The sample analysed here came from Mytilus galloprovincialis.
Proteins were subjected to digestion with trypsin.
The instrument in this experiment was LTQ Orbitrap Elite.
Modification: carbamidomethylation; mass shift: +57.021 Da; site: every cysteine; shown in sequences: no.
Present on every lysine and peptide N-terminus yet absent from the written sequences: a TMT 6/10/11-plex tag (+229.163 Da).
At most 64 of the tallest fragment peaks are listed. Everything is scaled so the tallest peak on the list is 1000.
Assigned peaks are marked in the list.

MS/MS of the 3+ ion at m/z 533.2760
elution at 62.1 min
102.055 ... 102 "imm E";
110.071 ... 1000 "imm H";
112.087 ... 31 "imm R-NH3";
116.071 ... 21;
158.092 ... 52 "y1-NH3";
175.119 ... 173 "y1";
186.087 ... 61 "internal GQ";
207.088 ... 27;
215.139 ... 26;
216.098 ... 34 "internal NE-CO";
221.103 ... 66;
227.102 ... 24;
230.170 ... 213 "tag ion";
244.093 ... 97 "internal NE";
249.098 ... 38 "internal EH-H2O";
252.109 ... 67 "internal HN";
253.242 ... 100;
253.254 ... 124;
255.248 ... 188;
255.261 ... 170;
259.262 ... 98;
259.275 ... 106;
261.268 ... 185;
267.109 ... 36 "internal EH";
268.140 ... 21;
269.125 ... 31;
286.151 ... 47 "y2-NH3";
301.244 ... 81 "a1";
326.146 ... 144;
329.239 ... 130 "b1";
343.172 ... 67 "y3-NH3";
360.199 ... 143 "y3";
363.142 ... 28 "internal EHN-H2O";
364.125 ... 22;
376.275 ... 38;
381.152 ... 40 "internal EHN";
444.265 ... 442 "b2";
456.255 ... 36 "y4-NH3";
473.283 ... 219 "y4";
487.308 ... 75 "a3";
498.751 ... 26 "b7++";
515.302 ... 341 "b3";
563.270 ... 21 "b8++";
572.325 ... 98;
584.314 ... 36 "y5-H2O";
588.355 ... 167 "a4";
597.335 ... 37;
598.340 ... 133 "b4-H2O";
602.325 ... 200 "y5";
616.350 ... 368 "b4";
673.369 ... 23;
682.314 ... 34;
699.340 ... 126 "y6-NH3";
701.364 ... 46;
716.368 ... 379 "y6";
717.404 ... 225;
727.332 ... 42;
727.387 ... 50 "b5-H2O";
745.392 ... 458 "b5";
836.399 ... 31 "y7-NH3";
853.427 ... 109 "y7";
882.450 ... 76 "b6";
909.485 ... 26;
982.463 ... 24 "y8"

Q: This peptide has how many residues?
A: The peptide is 12 residues long.

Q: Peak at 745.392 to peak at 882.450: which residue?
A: The step is 137.058; histidine (H) has residue mass 137.059 and matches it.

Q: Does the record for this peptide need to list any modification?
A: None.

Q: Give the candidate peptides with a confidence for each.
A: VDATEHNELGQR
ID confidence: very strong
Could also be: none close

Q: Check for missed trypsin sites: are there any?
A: Count: 0.